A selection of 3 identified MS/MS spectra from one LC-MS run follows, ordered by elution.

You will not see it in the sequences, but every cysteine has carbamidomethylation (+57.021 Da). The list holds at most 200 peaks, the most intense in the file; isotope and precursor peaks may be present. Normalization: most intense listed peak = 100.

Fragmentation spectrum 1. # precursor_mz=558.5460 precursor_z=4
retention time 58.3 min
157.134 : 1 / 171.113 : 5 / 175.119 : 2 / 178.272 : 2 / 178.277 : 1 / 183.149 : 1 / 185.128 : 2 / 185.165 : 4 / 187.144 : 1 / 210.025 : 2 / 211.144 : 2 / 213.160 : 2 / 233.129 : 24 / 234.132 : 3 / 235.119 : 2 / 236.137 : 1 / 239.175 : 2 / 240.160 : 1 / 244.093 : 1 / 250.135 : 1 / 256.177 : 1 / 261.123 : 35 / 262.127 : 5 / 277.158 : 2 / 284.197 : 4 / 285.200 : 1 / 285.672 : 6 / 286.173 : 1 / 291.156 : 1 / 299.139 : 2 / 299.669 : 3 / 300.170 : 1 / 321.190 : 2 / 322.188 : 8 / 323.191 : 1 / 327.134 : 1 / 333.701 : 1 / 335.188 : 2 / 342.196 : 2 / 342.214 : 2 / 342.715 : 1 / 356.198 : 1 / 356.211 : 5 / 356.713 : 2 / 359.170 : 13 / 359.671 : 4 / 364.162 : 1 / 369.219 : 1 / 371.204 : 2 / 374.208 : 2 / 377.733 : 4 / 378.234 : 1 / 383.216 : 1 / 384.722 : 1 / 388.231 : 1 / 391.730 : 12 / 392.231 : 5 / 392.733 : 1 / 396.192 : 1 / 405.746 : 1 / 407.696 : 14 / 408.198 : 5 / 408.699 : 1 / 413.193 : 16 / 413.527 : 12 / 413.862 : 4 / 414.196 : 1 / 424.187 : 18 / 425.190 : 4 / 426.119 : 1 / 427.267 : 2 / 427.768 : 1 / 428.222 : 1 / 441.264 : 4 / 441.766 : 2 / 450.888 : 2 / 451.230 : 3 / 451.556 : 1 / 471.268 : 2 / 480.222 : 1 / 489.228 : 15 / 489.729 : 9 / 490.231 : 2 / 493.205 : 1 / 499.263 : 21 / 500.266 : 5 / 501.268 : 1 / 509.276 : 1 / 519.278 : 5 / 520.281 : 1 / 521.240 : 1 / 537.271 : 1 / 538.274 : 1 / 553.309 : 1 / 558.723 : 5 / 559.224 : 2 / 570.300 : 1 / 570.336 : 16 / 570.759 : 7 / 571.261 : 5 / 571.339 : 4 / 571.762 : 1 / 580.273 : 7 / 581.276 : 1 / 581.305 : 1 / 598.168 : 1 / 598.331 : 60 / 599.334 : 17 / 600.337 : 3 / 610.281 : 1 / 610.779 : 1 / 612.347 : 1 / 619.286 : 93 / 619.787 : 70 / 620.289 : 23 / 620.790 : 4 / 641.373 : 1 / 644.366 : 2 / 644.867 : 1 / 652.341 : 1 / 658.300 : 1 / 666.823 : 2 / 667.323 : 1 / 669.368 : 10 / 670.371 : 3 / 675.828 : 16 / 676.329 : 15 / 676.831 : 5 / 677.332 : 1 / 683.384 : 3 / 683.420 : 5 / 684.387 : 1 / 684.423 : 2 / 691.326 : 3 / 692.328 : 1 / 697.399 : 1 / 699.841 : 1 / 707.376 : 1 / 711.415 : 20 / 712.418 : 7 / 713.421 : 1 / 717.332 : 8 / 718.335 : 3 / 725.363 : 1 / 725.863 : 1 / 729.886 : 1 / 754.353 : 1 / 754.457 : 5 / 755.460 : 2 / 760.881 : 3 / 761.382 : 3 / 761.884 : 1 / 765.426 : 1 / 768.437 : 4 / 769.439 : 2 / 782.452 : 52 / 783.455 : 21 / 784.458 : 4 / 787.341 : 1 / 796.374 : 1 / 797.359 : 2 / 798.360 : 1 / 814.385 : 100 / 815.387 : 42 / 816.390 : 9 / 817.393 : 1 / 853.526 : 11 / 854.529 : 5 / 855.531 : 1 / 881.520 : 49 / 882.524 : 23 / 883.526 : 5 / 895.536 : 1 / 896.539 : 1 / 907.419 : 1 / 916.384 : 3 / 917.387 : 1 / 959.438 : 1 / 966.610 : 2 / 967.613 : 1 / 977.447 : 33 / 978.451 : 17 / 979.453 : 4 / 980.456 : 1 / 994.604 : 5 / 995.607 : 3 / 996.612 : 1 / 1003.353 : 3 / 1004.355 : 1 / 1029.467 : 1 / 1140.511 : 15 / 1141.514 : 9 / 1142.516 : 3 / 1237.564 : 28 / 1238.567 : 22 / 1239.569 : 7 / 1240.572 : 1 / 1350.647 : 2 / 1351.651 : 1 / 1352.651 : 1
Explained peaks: 175.119 y1; 322.188 y2; 451.230 y3; 580.273 y4; 717.332 y5; 359.170 y5(2+); 814.385 y6; 407.696 y6(2+); 977.447 y7; 489.228 y7(2+); 1140.511 y8; 570.759 y8(2+); 1237.564 y9; 619.286 y9(2+); 413.193 y9(3+); 1350.647 y10; 675.828 y10(2+); 450.888 y10(3+); 725.363 y11(2+); 760.881 y12(2+); 256.177 b2; 371.204 b3; 499.263 b4; 250.135 b4(2+); 598.331 b5; 299.669 b5(2+); 711.415 b6; 356.211 b6(2+); 782.452 b7; 391.730 b7(2+); 881.520 b8; 441.264 b8(2+); 994.604 b9; 796.374 y6-18; 797.359 y6-17; 959.438 y7-18; 480.222 y7-18(2+); 610.281 y9-18(2+); 666.823 y10-18(2+); 581.305 b5-17; 291.156 b5-17(2+); 765.426 b7-17; 383.216 b7-17(2+); 471.268 a4; 570.336 a5; 683.420 a6; 754.457 a7; 853.526 a8; 966.610 a9; 157.134 IA-28 internal; 171.113 AV internal; 183.149 LP-28 internal; 185.128 IA internal; 185.165 VI-28 internal; 211.144 LP internal; 213.160 VI internal; 233.129 PY-28 internal; 235.119 PH internal; 244.093 DQ internal; 261.123 PY internal; 284.197 VIA internal; 299.139 YY-28 internal; 327.134 YY internal; 364.162 PHE internal; 374.208 LPY internal; 424.187 PYY internal; 493.205 PHEE internal; 521.240 PYYP internal; 537.271 LPYY internal; 658.300 PYYPH internal; 787.341 PYYPHE internal; 234.132 PY-28 internal M+1; 262.127 PY internal M+1; 285.200 VIA internal M+1; 300.170 b5(2+) M+1; 323.191 y2 M+1; 356.713 b6(2+) M+1; 359.671 y5(2+) M+1; 392.231 b7(2+) M+1; 392.733 b7(2+) M+2; 408.198 y6(2+) M+1; 408.699 y6(2+) M+2; 413.527 y9(3+) M+1; 413.862 y9(3+) M+2; 414.196 y9(3+) M+3; 425.190 PYY internal M+1; 441.766 b8(2+) M+1; 489.729 y7(2+) M+1; 490.231 y7(2+) M+2; 500.266 b4 M+1; 501.268 b4 M+2; 538.274 LPYY internal M+1; 571.261 y8(2+) M+1; 571.339 a5 M+1; 571.762 y8(2+) M+2; 581.276 y4 M+1; 599.334 b5 M+1; 600.337 b5 M+2; 610.779 y9-18(2+) M+1; 619.787 y9(2+) M+1; 620.289 y9(2+) M+2; 620.790 y9(2+) M+3; 667.323 y10-18(2+) M+1; 676.329 y10(2+) M+1; 676.831 y10(2+) M+2; 677.332 y10(2+) M+3; 684.423 a6 M+1; 712.418 b6 M+1; 713.421 b6 M+2; 718.335 y5 M+1; 725.863 y11(2+) M+1; 755.460 a7 M+1; 761.382 y12(2+) M+1; 761.884 y12(2+) M+2; 783.455 b7 M+1; 784.458 b7 M+2; 798.360 y6-17 M+1; 815.387 y6 M+1; 816.390 y6 M+2; 817.393 y6 M+3; 854.529 a8 M+1; 855.531 a8 M+2; 882.524 b8 M+1; 883.526 b8 M+2; 967.613 a9 M+1; 978.451 y7 M+1; 979.453 y7 M+2; 980.456 y7 M+3; 995.607 b9 M+1; 996.612 b9 M+2; 1141.514 y8 M+1; 1142.516 y8 M+2; 1238.567 y9 M+1; 1239.569 y9 M+2; 1240.572 y9 M+3; 1351.651 y10 M+1; 1352.651 y10 M+2
Interpretation: VRDQVIAVLPYYPHEEFR, probability 0.99
Error: +0.6 ppm; Measured neutral mass: 2230.155 Da; Residues whose order the peaks leave open: V1-R2

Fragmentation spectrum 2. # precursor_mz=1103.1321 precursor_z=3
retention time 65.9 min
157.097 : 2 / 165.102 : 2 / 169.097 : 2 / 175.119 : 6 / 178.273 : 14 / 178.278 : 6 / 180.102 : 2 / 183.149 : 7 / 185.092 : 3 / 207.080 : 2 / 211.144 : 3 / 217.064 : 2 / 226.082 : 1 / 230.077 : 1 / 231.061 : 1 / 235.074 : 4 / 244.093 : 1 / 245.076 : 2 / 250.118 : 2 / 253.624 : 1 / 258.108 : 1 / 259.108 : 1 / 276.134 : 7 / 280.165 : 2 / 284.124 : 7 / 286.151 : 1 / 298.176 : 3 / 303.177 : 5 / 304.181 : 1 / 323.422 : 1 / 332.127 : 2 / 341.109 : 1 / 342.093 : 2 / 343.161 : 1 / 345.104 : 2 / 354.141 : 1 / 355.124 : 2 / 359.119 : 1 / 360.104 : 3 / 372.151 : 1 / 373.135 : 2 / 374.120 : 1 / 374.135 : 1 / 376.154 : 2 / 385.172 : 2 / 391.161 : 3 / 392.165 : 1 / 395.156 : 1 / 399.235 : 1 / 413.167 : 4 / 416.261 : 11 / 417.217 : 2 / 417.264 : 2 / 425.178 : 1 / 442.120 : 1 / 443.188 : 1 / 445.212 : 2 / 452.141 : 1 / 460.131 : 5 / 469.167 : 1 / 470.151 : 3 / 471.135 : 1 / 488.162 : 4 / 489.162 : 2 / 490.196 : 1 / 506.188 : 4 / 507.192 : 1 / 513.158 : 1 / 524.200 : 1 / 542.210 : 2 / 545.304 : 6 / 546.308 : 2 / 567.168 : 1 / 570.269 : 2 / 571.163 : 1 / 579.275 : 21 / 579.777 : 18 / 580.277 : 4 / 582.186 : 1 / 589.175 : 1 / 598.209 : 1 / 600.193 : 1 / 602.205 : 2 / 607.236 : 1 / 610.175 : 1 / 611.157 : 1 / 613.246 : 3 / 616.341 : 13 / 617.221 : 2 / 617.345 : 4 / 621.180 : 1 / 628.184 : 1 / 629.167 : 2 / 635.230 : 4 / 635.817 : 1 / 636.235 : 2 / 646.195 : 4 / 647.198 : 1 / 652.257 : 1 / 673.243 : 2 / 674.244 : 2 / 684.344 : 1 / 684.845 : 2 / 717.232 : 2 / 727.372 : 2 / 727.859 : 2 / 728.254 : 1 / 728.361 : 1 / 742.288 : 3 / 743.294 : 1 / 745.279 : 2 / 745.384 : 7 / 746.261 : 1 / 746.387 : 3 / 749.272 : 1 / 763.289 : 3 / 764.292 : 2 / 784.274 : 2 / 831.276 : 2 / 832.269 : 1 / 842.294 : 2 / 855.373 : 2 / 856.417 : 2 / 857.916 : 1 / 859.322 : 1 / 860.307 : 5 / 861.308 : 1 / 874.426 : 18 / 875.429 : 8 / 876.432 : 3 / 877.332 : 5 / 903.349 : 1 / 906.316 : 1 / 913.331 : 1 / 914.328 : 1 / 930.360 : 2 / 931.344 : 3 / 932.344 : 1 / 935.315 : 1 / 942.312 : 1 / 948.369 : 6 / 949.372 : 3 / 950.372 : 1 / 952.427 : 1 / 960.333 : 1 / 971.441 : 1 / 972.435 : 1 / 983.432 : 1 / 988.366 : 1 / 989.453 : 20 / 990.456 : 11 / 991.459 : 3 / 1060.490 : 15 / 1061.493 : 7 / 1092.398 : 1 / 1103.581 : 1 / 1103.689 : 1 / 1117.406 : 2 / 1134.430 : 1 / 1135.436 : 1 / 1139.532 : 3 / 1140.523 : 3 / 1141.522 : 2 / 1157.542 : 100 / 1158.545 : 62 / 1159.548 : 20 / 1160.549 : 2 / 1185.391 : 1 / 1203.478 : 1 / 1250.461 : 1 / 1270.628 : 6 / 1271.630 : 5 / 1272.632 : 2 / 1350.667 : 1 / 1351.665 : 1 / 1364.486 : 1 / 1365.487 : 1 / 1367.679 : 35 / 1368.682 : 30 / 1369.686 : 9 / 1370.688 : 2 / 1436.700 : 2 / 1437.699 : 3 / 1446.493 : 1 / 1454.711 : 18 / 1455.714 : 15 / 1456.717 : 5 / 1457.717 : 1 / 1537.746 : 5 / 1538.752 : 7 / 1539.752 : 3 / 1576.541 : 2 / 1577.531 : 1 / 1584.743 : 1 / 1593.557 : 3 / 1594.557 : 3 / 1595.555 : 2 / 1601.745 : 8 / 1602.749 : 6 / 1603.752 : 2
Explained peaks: 175.119 y1; 303.177 y2; 416.261 y3; 545.304 y4; 616.341 y5; 745.384 y6; 874.426 y7; 989.453 y8; 1060.490 y9; 1157.542 y10; 579.275 y10(2+); 1270.628 y11; 635.817 y11(2+); 1367.679 y12; 684.344 y12(2+); 1454.711 y13; 727.859 y13(2+); 1601.745 y14; 857.916 y15(2+); 276.134 b2; 391.161 b3; 506.188 b4; 635.230 b5; 763.289 b6; 877.332 b7; 948.369 b8; 1134.430 b10; 1364.486 b12; 1593.557 b14; 286.151 y2-17; 399.235 y3-17; 727.372 y6-18; 856.417 y7-18; 971.441 y8-18; 972.435 y8-17; 1139.532 y10-18; 1140.523 y10-17; 570.269 y10-18(2+); 1436.700 y13-18; 1537.746 y14-64; 259.108 b2-17; 617.221 b5-18; 745.279 b6-18; 746.261 b6-17; 859.322 b7-18; 860.307 b7-17; 930.360 b8-18; 931.344 b8-17; 988.366 b9-17; 1117.406 b10-17; 1576.541 b14-17; 607.236 a5; 157.097 SP-28 internal; 169.097 PA internal; 183.149 PL-28 internal; 185.092 SP internal; 207.080 M[+15.9949]S-28 internal; 211.144 PL internal; 217.064 M[+15.9949]S-18 internal; 230.077 DN internal; 231.061 DD internal; 235.074 M[+15.9949]S internal; 244.093 QD internal; 245.076 DE internal; 258.108 EQ internal; 280.165 SPL-18 internal; 284.124 PAD internal; 298.176 SPL internal; 332.127 M[+15.9949]SP internal; 342.093 DDE-18 internal; 343.161 NDI internal; 345.104 DDN internal; 354.141 EQN-18 internal; 355.124 DEQ-18 internal; 359.119 QDD internal; 360.104 DDE internal; 372.151 EQN internal; 373.135 DEQ internal; 374.120 DEE internal; 376.154 DIM[+15.9949] internal; 413.167 PADE internal; 443.188 EQNA internal; 445.212 IM[+15.9949]SP internal; 460.131 DDND internal; 488.162 QDDE internal; 490.196 NDIM[+15.9949] internal; 542.210 PADEE internal; 613.246 PADEEA internal; 304.181 y2 M+1; 392.165 b3 M+1; 417.264 y3 M+1; 489.162 QDDE internal M+1; 507.192 b4 M+1; 546.308 y4 M+1; 579.777 y10(2+) M+1; 580.277 y10(2+) M+2; 617.345 y5 M+1; 636.235 b5 M+1; 728.361 y13(2+) M+1; 746.387 y6 M+1; 764.292 b6 M+1; 861.308 b7-17 M+1; 875.429 y7 M+1; 876.432 y7 M+2; 932.344 b8-17 M+1; 949.372 b8 M+1; 950.372 b8 M+2; 990.456 y8 M+1; 991.459 y8 M+2; 1061.493 y9 M+1; 1135.436 b10 M+1; 1141.522 y10-17 M+1; 1158.545 y10 M+1; 1159.548 y10 M+2; 1160.549 y10 M+3; 1271.630 y11 M+1; 1272.632 y11 M+2; 1365.487 b12 M+1; 1368.682 y12 M+1; 1369.686 y12 M+2; 1370.688 y12 M+3; 1437.699 y13-18 M+1; 1455.714 y13 M+1; 1456.717 y13 M+2; 1457.717 y13 M+3; 1538.752 y14-64 M+1; 1539.752 y14-64 M+2; 1577.531 b14-17 M+1; 1594.557 b14 M+1; 1595.555 b14 M+2; 1602.749 y14 M+1; 1603.752 y14 M+2
Interpretation: FQDDEQNAGEDDNDIM[+15.9949]SPLPADEEAELQR, probability 0.99
Error: +0.1 ppm; Measured neutral mass: 3306.374 Da; Residues whose order the peaks leave open: F1-Q2, G9-E10, N13-D14

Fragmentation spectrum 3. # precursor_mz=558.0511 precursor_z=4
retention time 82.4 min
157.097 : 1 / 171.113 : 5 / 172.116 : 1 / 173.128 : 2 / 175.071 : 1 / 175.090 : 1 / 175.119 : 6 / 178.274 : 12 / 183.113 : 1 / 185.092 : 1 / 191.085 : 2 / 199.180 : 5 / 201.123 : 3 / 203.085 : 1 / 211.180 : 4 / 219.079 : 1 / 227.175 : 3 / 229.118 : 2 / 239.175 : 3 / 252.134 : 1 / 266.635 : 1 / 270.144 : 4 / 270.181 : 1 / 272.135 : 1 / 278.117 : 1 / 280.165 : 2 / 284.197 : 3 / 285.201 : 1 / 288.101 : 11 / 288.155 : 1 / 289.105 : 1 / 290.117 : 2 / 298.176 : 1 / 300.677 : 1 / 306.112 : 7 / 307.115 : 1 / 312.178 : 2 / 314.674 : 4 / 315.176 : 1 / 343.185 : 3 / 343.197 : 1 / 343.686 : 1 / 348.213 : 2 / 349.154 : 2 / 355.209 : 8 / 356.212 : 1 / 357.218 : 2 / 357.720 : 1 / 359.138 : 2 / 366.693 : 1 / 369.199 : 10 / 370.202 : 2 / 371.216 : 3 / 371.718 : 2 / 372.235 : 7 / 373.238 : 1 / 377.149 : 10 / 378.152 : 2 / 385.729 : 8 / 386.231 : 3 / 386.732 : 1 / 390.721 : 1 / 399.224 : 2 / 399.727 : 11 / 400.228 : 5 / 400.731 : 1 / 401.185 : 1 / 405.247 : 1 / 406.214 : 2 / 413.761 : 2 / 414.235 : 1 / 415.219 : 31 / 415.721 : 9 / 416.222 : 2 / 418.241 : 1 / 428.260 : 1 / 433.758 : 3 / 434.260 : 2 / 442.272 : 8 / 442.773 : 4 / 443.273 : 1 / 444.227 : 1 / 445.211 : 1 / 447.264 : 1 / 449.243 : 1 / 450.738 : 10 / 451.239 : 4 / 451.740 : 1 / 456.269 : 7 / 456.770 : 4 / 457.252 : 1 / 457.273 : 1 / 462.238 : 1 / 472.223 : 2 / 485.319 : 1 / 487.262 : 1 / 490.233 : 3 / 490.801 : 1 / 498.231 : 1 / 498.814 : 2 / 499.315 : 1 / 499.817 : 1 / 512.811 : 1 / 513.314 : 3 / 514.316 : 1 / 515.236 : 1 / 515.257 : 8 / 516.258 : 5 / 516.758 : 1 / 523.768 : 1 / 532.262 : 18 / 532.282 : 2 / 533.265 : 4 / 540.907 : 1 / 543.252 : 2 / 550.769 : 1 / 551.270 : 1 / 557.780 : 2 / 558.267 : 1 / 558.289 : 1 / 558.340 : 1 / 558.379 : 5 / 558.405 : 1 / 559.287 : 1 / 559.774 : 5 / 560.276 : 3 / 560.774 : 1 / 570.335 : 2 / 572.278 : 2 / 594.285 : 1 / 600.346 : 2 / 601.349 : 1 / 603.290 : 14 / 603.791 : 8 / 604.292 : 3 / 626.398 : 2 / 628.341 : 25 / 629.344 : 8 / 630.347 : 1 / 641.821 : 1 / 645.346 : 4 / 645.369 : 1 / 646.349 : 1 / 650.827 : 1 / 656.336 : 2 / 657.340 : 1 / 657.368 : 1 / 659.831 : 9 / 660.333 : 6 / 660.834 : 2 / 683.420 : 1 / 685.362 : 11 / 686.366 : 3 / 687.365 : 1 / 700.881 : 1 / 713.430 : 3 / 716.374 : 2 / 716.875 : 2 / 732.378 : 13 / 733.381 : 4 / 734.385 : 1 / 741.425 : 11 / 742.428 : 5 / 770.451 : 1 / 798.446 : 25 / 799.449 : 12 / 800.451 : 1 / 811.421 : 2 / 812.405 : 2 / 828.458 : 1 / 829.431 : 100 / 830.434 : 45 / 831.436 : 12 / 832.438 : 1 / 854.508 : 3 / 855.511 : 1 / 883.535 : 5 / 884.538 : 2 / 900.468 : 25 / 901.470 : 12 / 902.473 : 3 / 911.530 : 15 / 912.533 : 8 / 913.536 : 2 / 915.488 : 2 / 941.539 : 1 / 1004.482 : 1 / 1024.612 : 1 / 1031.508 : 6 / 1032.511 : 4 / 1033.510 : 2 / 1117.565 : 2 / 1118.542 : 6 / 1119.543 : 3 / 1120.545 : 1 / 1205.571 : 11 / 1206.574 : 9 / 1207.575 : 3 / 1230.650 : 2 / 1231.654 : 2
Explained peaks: 175.119 y1; 312.178 y2; 369.199 y3; 532.262 y4; 266.635 y4(2+); 645.346 y5; 732.378 y6; 366.693 y6(2+); 829.431 y7; 415.219 y7(2+); 900.468 y8; 450.738 y8(2+); 1031.508 y9; 1118.542 y10; 559.774 y10(2+); 1205.571 y11; 603.290 y11(2+); 659.831 y12(2+); 716.374 y13(2+); 272.135 b2; 798.446 b7; 399.727 b7(2+); 911.530 b8; 456.269 b8(2+); 1024.612 b9; 512.811 b9(2+); 371.216 b10(3+); 700.881 b13(2+); 515.236 y4-17; 811.421 y7-18; 812.405 y7-17; 406.214 y7-18(2+); 550.769 y10-18(2+); 594.285 y11-18(2+); 650.827 y12-18(2+); 390.721 b7-18(2+); 447.264 b8-18(2+); 770.451 a7; 883.535 a8; 157.097 PS-28 internal; 171.113 GI internal; 173.128 IS-28 internal; 175.071 SS internal; 175.090 MA-28 internal; 183.113 IS-18 internal; 185.092 PS internal; 191.085 SM-28 internal; 199.180 II-28 internal; 201.123 IS internal; 203.085 MA internal; 219.079 SM internal; 227.175 II internal; 229.118 ID internal; 270.144 ISS-18 internal; 280.165 PSI-18 internal; 284.197 GII internal; 288.101 SSM-18 internal; 288.155 ISS internal; 290.117 SMA internal; 298.176 PSI internal; 306.112 SSM internal; 377.149 SSMA internal; 399.224 GIID internal; 172.116 GI internal M+1; 285.201 GII internal M+1; 289.105 SSM-18 internal M+1; 307.115 SSM internal M+1; 370.202 y3 M+1; 378.152 SSMA internal M+1; 400.228 b7(2+) M+1; 400.731 b7(2+) M+2; 415.721 y7(2+) M+1; 416.222 y7(2+) M+2; 451.239 y8(2+) M+1; 451.740 y8(2+) M+2; 456.770 b8(2+) M+1; 457.273 b8(2+) M+2; 533.265 y4 M+1; 551.270 y10-18(2+) M+1; 560.276 y10(2+) M+1; 560.774 y10(2+) M+2; 603.791 y11(2+) M+1; 604.292 y11(2+) M+2; 646.349 y5 M+1; 660.333 y12(2+) M+1; 660.834 y12(2+) M+2; 716.875 y13(2+) M+1; 733.381 y6 M+1; 734.385 y6 M+2; 799.449 b7 M+1; 800.451 b7 M+2; 830.434 y7 M+1; 831.436 y7 M+2; 832.438 y7 M+3; 884.538 a8 M+1; 901.470 y8 M+1; 902.473 y8 M+2; 912.533 b8 M+1; 913.536 b8 M+2; 1032.511 y9 M+1; 1033.510 y9 M+2; 1119.543 y10 M+1; 1120.545 y10 M+2; 1206.574 y11 M+1; 1207.575 y11 M+2
Interpretation: DRGIIDKIISSMAPSIYGHR, probability 0.99
Error: +0.8 ppm; Measured neutral mass: 2228.175 Da; Residues whose order the peaks leave open: D1-R2, G3-K7

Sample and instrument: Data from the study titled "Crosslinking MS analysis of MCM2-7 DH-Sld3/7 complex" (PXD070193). Organism: Saccharomyces cerevisiae. Sample conditions: run type: fraction series; material: purified MCM2-7 double hexamer-Sld3/Sld7 protein complex; treatment: BS3 crosslinking; dose: 5 mM BS3; extract: tryptic peptides, size exclusion enriched crosslinked peptides; fraction: SEC fraction 10. Protease used: trypsin. Spectra from Orbitrap Fusion Lumos.